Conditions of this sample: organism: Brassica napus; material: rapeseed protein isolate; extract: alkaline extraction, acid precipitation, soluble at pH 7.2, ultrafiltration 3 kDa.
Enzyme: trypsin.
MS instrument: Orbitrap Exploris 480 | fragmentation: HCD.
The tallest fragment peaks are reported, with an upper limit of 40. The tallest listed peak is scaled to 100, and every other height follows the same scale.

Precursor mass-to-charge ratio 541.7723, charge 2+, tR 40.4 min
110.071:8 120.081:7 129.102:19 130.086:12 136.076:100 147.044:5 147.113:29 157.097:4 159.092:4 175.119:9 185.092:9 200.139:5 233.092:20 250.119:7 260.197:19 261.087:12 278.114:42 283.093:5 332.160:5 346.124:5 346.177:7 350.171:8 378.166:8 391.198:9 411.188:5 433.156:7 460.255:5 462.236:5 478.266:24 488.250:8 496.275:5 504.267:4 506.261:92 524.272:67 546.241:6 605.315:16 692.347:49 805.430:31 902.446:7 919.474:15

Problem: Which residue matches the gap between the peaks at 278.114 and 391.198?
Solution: A gap of 113.084 fits leucine or isoleucine (L/I), residue mass 113.084.

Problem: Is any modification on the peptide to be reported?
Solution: Nope.

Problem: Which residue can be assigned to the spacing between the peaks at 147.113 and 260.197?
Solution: Subtraction gives 113.084, which matches the residue mass of leucine or isoleucine (L/I) (113.084).

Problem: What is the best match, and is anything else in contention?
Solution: YNISTDELK
How sure: 99%

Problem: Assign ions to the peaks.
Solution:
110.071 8 unknown
120.081 7 unknown
129.102 19 y1-H2O+
130.086 12 y1-NH3+
136.076 100 imm. Y
147.044 5 unknown
147.113 29 y1+
157.097 4 unknown
159.092 4 unknown
175.119 9 unknown
185.092 9 unknown
200.139 5 unknown
233.092 20 unknown
250.119 7 a2+
260.197 19 y2+
261.087 12 b2-NH3+
278.114 42 b2+
283.093 5 unknown
332.160 5 unknown
346.124 5 TDE internal
346.177 7 unknown
350.171 8 unknown
378.166 8 unknown
391.198 9 b3+
411.188 5 unknown
433.156 7 STDE internal
460.255 5 unknown
462.236 5 unknown
478.266 24 unknown
488.250 8 unknown
496.275 5 unknown
504.267 4 y4+
506.261 92 unknown
524.272 67 unknown
546.241 6 unknown
605.315 16 y5+
692.347 49 y6+
805.430 31 y7+
902.446 7 y8-NH3+
919.474 15 y8+